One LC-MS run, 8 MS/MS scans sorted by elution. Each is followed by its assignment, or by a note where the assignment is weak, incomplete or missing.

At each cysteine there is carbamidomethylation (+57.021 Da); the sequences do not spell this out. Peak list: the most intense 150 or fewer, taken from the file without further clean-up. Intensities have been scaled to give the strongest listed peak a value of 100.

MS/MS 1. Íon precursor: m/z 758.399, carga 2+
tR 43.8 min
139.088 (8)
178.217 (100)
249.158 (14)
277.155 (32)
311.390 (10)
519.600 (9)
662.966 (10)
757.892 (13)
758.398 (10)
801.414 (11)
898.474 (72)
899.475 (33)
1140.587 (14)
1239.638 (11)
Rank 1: YLVNQPPSK[GG]AER (very likely, 90%)
Interpreted peaks:
* 801.414 = y6
* 898.474 = y7
* 1140.587 = y9
* 1239.638 = y10
* 277.155 = b2
* 249.158 = a2
* 758.398 = precursor++
* 899.475 = y7 M+1

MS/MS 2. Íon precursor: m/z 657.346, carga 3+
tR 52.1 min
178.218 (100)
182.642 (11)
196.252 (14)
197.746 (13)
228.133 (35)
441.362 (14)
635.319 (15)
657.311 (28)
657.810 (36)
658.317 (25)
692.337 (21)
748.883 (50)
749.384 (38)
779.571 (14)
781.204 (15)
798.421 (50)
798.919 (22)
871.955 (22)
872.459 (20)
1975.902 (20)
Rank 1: INFVIDNNK[GG]HTGAVSAR (very likely, 90%)
Interpreted peaks:
* 798.421 = y8
* 692.337 = y12++
* 748.883 = y13++
* 871.955 = y15++
* 228.133 = b2
* 749.384 = y13++ M+1
* 872.459 = y15++ M+1

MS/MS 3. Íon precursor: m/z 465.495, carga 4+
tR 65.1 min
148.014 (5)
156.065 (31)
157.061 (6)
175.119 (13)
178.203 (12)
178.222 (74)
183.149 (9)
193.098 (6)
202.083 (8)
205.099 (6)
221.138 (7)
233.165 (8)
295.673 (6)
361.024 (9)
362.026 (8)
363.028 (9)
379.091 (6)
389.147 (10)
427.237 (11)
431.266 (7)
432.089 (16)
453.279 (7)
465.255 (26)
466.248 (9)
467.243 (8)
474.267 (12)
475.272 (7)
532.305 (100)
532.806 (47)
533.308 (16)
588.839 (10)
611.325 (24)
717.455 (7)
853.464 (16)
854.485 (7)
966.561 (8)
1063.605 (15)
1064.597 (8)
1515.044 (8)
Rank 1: SNFGYNIPLK[GG]HLADR (near certain, 99%)
Interpreted peaks:
* 175.119 = y1
* 474.267 = y4
* 611.325 = y5
* 853.464 = y6
* 427.237 = y6++
* 966.561 = y7
* 1063.605 = y8
* 532.305 = y8++
* 588.839 = y9++
* 202.083 = b2
* 389.147 = b4-NH3
* 205.099 = int. FG
* 453.279 = int. PLK[GG]
* 475.272 = y4 M+1
* 532.806 = y8++ M+1
* 533.308 = y8++ M+2

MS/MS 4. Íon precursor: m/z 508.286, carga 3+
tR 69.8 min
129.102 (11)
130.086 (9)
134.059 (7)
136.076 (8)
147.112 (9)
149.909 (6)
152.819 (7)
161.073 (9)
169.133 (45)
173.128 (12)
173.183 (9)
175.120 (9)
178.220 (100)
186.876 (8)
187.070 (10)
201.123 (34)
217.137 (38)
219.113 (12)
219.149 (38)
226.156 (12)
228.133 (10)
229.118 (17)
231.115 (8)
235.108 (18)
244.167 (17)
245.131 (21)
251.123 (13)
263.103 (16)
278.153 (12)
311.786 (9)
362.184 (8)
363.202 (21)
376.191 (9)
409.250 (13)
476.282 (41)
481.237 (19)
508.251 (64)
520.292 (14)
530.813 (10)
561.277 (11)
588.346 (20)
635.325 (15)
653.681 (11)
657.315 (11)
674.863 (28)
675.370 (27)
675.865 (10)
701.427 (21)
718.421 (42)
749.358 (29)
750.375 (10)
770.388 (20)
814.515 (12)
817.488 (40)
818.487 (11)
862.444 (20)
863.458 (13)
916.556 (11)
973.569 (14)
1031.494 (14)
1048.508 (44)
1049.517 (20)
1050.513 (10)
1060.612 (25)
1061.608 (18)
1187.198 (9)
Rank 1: LMFASGVVK[GG]LTSR (near certain, 99%)
Interpreted peaks:
* 175.120 = y1
* 363.202 = y3
* 476.282 = y4
* 718.421 = y5
* 817.488 = y6
* 409.250 = y6++
* 916.556 = y7
* 973.569 = y8
* 1060.612 = y9
* 530.813 = y9++
* 245.131 = b2
* 674.863 = b12++
* 217.137 = a2
* 675.370 = b12++ M+1
* 675.865 = b12++ M+2
* 818.487 = y6 M+1
* 1061.608 = y9 M+1

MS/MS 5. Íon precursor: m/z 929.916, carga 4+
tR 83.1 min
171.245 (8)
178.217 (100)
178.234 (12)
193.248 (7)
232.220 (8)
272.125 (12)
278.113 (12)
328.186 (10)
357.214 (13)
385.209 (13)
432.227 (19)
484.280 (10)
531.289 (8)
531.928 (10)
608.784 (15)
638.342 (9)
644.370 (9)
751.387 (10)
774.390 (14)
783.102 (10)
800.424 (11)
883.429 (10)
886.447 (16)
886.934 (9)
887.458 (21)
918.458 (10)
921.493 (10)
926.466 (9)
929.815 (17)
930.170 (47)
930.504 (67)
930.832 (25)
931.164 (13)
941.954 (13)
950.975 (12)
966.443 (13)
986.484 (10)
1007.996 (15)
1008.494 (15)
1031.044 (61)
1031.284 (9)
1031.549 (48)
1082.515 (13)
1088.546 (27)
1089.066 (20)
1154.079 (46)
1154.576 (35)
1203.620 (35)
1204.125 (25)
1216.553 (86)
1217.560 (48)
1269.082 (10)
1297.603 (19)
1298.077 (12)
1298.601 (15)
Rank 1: YNLDEETTSAGSGDDFDQGDNGWK[GG]IIHTDVFR (toss-up, 60%)
Interpreted peaks:
* 774.390 = y6
* 800.424 = y12++
* 886.447 = y14++
* 1007.996 = y16++
* 278.113 = b2
* 1216.553 = y20-NH3++
* 1008.494 = y16++ M+1

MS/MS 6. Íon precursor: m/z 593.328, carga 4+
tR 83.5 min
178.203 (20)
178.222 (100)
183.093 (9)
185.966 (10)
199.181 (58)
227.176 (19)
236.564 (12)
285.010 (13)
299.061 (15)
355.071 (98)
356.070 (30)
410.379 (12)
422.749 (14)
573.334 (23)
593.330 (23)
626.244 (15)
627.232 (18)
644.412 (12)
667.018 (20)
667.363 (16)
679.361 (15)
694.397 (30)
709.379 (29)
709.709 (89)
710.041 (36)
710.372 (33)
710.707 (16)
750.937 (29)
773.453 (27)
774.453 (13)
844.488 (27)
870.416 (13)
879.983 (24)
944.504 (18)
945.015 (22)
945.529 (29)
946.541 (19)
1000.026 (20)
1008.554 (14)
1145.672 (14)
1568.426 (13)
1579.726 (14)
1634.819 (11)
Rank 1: LLQQEEEIK[GG]SLTAEIDRLK (near certain, 99%)
Interpreted peaks:
* 644.412 = y5
* 773.453 = y6
* 844.488 = y7
* 422.749 = y7++
* 945.529 = y8
* 1145.672 = y10
* 573.334 = y10++
* 694.397 = y11++
* 750.937 = y12++
* 879.983 = y14++
* 944.504 = y15++
* 1008.554 = y16++
* 227.176 = b2
* 870.416 = b7
* 1000.026 = y16-NH3++
* 199.181 = a2
* 593.330 = precursor++++
* 774.453 = y6 M+1
* 946.541 = y8 M+1

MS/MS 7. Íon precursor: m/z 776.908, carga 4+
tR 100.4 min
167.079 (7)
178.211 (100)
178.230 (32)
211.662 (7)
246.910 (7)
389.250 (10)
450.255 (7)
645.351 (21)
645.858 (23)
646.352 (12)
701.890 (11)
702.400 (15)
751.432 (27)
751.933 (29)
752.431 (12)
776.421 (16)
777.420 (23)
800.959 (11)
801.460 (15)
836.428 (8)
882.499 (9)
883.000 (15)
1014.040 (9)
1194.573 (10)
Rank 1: YDPSIGIYGLDFYVVLGRPGFSIADK[GG]K (likely, 80%); else YDPSIGIYGLDFYVVLGRPGFSIADKK[GG] (long shot, 10%)
Interpreted peaks (top candidate):
* 389.250 = y2
* 645.351 = y11++
* 701.890 = y12++
* 751.432 = y13++
* 800.959 = y14++
* 882.499 = y15++
* 1194.573 = b11
* 645.858 = y11++ M+1
* 751.933 = y13++ M+1
* 752.431 = y13++ M+2
* 801.460 = y14++ M+1
* 883.000 = y15++ M+1

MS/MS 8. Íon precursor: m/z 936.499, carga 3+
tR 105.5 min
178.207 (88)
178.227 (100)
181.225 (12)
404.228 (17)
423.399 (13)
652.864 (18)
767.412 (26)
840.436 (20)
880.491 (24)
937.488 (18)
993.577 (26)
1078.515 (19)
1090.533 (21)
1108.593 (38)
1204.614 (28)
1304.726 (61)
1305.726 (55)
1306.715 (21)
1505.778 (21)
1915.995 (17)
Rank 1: YSPNCK[GG]LLIVSNPVDILTYVAWK (very likely, 90%)
Interpreted peaks:
* 404.228 = y3
* 767.412 = y6
* 880.491 = y7
* 993.577 = y8
* 1108.593 = y9
* 1304.726 = y11
* 652.864 = y11++
* 1505.778 = y13
* 1090.533 = b8
* 840.436 = int. PNCK[GG]LL
* 1305.726 = y11 M+1

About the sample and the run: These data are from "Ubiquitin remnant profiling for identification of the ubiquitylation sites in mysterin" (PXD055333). The sample was taken from Homo sapiens. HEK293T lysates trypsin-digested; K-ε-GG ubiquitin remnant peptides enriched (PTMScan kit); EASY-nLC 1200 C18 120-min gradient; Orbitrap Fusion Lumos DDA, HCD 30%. Sample conditions: strain: HEK293T; material: cells; genotype: mysterin wild type overexpression; extract: K-ε-GG ubiquitin remnant peptide enrichment. Proteins were subjected to digestion with trypsin. Precursors were fragmented using HCD; instrument: Orbitrap Fusion Lumos.